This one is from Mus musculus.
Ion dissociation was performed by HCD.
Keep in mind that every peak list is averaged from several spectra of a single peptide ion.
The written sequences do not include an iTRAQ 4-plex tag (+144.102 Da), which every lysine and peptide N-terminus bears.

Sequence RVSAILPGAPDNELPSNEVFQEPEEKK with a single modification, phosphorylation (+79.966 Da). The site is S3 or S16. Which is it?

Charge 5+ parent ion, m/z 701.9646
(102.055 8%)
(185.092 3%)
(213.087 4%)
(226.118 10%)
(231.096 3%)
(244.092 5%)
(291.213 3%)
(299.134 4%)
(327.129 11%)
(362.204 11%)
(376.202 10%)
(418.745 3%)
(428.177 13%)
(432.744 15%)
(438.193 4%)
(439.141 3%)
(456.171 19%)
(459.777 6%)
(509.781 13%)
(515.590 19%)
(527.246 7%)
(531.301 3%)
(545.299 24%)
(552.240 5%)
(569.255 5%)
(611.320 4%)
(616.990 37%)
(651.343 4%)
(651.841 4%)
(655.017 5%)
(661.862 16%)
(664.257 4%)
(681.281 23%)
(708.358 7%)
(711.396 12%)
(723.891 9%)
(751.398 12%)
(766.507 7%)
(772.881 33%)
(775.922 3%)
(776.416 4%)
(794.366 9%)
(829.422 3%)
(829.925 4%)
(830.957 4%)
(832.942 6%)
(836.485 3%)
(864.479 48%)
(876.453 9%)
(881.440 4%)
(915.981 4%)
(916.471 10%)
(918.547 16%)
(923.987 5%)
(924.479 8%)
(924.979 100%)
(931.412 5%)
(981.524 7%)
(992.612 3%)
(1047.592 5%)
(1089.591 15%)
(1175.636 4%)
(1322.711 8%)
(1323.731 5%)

With the modification at S3, the peptide reads RVS[+79.9663]AILPGAPDNELPSNEVFQEPEEKK. Ion(s) y13³⁺ at 616.990, b6 at 864.479 and y13²⁺ at 924.979: match for S3, no match for S16.

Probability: 0.99
Marked peaks: [(102.055, "E immonium"), (185.092, "PS internal"), (213.087, "PD internal"), (226.118, "PGA internal"), (244.092, "NE internal"), (291.213, "y1"), (299.134, "PSN internal"), (327.129, "PDN internal"), (376.202, "b5²⁺"), (428.177, "PSNE internal"), (432.744, "b6²⁺"), (438.193, "PGAPD internal"), (456.171, "PDNE internal"), (459.777, "y5²⁺"), (509.781, "b8²⁺"), (527.246, "PSNEV internal"), (545.299, "b9²⁺"), (552.240, "PGAPDN internal"), (569.255, "PDNEL internal"), (616.990, "y13³⁺"), (651.343, "b11²⁺"), (651.841, "b11²⁺ M+1"), (661.862, "y8²⁺"), (708.358, "b12²⁺"), (711.396, "y9²⁺"), (723.891, "b13-H3PO4²⁺"), (751.398, "b5"), (766.507, "b6-H3PO4"), (772.881, "b13²⁺"), (775.922, "y10²⁺"), (776.416, "y10²⁺ M+1"), (829.422, "b14²⁺"), (829.925, "b14²⁺ M+1"), (832.942, "y11²⁺"), (836.485, "a6"), (864.479, "b6"), (876.453, "y12²⁺"), (881.440, "y21³⁺"), (915.981, "y13-H2O²⁺"), (916.471, "y13-NH3²⁺"), (918.547, "y5"), (924.979, "y13²⁺"), (981.524, "y14²⁺"), (1047.592, "y6"), (1089.591, "b9"), (1322.711, "y8"), (1323.731, "y8 M+1")]